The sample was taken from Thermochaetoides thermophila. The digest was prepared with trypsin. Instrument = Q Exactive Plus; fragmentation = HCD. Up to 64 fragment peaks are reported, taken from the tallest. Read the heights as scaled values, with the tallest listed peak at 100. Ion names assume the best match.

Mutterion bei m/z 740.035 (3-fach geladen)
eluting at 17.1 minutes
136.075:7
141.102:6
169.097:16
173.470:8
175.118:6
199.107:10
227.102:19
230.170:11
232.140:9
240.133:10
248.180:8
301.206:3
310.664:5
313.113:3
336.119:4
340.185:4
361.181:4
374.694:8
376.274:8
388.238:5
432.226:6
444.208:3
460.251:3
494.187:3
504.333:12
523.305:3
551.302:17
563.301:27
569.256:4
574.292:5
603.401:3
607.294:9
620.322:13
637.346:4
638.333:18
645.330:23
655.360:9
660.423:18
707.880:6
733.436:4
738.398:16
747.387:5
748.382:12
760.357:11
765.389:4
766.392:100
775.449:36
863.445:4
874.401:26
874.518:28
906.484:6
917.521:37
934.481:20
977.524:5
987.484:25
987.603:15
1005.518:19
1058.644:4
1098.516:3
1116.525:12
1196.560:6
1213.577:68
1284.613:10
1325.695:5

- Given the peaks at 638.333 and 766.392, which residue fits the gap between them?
  They sit 128.059 apart, and that matches glutamine (Q) (residue mass 128.059).

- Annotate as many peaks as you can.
  175.118 = y1 +R; 232.140 = y2 +G; 361.181 = y3 +E; 460.251 = y4 +V; 574.292 = y5 +N; 645.330 = y6 +A; 760.357 = y7 +D; 874.401 = y8 +N; 987.484 = y9 +L; 1116.525 = y10 +E; 1213.577 = y11 +P; 607.294 = y11(2+); 1284.613 = y12 +A; 301.206 = b1 +[+229.1629]-A; 388.238 = b2 +S; 551.302 = b3 +Y; 638.333 = b4 +S; 766.392 = b5 +Q; 863.445 = b6 +P; 934.481 = b7 +A; 1005.518 = b8 +A; 1098.516 = y10-H2O; 1196.560 = y11-NH3; 620.322 = b4-H2O; 748.382 = b5-H2O; 523.305 = a3; 738.398 = a5; 906.484 = a7; 977.524 = a8; 141.102 = PA-CO internal; 169.097 = PA internal; 199.107 = PE-CO internal; 227.102 = PE internal; 240.133 = PAA internal; 340.185 = PEL internal; 569.256 = PELND internal; 136.075 = imm Y; 230.170 = cleaved tag

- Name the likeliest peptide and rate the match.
  [+229.1629]-ASYSQPAAPELNDANVEGR, 0.99

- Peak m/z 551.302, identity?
  Identity of m/z 551.302: b3 - the first 3 residues (ASY), charge 1+.

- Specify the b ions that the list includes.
  b1, b2, b3, b4, b5, b6, b7 and b8.

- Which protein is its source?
  non-specific serine/threonine protein kinase (CTHT_0073340, G0SHT9, Chaetomium thermophilum), residues 682 to 700.

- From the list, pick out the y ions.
  y1, y2, y3, y4, y5, y6, y7, y8, y9, y10, y11 and y12.